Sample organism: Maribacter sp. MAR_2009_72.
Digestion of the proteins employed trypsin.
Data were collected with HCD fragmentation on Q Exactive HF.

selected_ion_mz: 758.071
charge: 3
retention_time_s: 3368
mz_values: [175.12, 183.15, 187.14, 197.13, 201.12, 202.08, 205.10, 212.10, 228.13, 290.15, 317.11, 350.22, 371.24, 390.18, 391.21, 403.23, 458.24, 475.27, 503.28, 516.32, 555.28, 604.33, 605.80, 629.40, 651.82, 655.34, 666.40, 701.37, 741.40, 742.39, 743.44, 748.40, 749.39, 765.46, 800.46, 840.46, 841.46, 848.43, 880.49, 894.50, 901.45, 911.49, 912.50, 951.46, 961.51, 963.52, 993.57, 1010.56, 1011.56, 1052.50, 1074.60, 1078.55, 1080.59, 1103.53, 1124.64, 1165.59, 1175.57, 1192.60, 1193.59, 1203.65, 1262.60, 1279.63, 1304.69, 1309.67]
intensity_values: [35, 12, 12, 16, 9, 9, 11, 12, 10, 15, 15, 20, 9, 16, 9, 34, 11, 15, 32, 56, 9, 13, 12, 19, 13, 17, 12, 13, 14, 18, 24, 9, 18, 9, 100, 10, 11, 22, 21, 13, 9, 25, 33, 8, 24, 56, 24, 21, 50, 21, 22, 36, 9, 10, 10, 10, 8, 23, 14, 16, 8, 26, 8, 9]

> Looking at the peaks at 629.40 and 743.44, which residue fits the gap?
The separation is 114.04, consistent with asparagine (N) at residue mass 114.04.

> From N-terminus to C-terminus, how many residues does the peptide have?
Length: 20 residues.

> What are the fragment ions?
175.12,y(1)
197.13,b(2)
201.12,int LS
202.08,int SN
228.13,int NI
290.15,y(2)
317.11,int SND
403.23,y(3)
516.32,y(4)
629.40,y(5)
655.34,b(12)^2
666.40,b(6)
743.44,y(6)
765.46,b(7)
800.46,y(7)
880.49,b(8)
963.52,y(8)
993.57,b(9)
1078.55,y(9)
1080.59,b(10)
1175.57,y(10)-17
1192.60,y(10)
1262.60,y(11)-17
1279.63,y(11)
1309.67,b(12)

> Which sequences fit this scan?
VPIKNNVDLSNDYGNIILDR, secure, 99%

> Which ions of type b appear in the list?
b2, b6, b7, b8, b9, b10 and b12.

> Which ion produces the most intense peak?
The ion at m/z 800.46 is y(7), corresponding to the last 7 residues (GNIILDR), charge 1+.

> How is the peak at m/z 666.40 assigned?
m/z: 666.40 | Ion: b(6) | Description: the first 6 residues (VPIKNN), charge 1+

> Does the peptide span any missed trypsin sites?
missed=1; after K4.